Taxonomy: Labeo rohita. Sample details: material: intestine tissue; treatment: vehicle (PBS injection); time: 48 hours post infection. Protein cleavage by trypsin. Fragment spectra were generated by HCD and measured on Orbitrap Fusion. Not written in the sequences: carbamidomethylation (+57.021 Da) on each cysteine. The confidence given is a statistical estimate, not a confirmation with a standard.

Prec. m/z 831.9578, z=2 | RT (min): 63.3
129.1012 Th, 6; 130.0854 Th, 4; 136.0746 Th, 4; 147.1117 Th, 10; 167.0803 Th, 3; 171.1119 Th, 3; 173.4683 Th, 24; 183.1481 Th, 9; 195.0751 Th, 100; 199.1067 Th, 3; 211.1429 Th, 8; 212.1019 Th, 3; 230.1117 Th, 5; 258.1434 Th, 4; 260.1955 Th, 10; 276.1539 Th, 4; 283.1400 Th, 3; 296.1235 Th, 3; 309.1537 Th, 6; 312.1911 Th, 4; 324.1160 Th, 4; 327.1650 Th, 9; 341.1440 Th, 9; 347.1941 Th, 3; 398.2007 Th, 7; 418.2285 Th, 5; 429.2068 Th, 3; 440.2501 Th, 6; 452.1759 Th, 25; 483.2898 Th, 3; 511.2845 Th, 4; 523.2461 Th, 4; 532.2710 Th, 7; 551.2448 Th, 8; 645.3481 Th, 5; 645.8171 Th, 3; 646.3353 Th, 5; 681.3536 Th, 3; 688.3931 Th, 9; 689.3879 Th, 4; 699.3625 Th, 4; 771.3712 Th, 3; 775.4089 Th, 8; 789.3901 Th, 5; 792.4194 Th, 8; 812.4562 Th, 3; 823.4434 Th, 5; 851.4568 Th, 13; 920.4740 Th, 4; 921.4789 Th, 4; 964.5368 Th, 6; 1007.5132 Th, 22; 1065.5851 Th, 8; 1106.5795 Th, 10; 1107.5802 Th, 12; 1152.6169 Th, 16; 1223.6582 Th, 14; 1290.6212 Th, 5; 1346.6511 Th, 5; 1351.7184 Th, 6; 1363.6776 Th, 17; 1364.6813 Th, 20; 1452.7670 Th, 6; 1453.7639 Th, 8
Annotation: 1152.6169 y10, 1223.6582 y11, 851.4568 y7, 147.1117 y1, 260.1955 y2, 327.1650 internal PTQ, 183.1481 a2, 688.3931 y6, 775.4089 y14²⁺, 1453.7639 y13+i, 211.1429 b2, 1065.5851 y9, 398.2007 internal PTQA, 309.1537 internal PTQ-H2O, 964.5368 y8, 1452.7670 y13, 129.1012 y1-H2O, 1351.7184 y12, 440.2501 b4, 823.4434 precursor-NH3²⁺, 1290.6212 b12, 130.0854 y1-NH3, 511.2845 b5, 312.1911 b3, 699.3625 b7, 136.0746 imm Y, 812.4562 b8, 681.3536 b7-H2O, 483.2898 a5, 429.2068 internal SNNI
Likeliest peptide: LPTQASTLYSNNIIK - 99%
Elemental formula: C74H123N19O24; Calculated monoisotopic mass: 1661.8988 Da; Explained intensity: 37%; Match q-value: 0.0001; Precursor neutral mass: 1661.901 Da; Order taken from the database: S10-N12